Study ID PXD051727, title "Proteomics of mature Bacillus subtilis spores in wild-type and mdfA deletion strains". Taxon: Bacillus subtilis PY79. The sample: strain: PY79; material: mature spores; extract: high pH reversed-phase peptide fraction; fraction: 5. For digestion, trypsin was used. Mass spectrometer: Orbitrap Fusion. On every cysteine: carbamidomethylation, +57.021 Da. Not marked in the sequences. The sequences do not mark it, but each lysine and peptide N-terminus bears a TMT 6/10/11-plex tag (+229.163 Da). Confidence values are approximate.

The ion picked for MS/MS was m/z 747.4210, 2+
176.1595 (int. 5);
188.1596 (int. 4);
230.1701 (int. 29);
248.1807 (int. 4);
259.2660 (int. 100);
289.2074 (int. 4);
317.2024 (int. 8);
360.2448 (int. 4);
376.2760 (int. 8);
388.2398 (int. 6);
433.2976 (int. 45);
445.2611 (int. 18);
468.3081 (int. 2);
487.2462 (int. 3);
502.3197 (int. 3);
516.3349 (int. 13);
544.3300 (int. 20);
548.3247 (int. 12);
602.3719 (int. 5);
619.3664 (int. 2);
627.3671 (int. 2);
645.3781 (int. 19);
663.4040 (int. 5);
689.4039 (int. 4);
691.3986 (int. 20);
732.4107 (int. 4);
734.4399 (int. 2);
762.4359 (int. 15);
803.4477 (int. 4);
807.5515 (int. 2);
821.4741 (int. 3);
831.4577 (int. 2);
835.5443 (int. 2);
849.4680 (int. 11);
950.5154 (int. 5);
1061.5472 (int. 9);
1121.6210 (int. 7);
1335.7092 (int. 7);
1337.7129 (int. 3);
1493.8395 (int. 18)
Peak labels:
y(2)	433.2976
whole tag	230.1701
b(4)	544.3300
b(5)	691.3986
y(4)	645.3781
b(3)	445.2611
precursor	1493.8395
b(6)	762.4359
a(4)	516.3349
y(3)	548.3247
b(7)	849.4680
b(9)	1061.5472
y(1)	376.2760
b(1)	317.2024
b(2)	388.2398
a(5)	663.4040
y(7)	950.5154
y(6)	803.4477
y(5)	732.4107
a(2)	360.2448
a(1)	289.2074
a(7)	821.4741
b(7)-H2O	831.4577
a(6)	734.4399
y(4)-H2O	627.3671
Proposed sequence: SAGVFASPN(deam)GK
Confidence: 0.99
Modifications: deamidation on N9
Calculated monoisotopic mass: 1492.8291 Da
Error: -1.1 ppm
Intensity explained: 65%
Bond coverage: 10 of 10
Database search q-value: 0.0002
Protein: Protein-arginine-phosphatase (ywlE, P39155)
Location: 36-46
Order taken from the database: none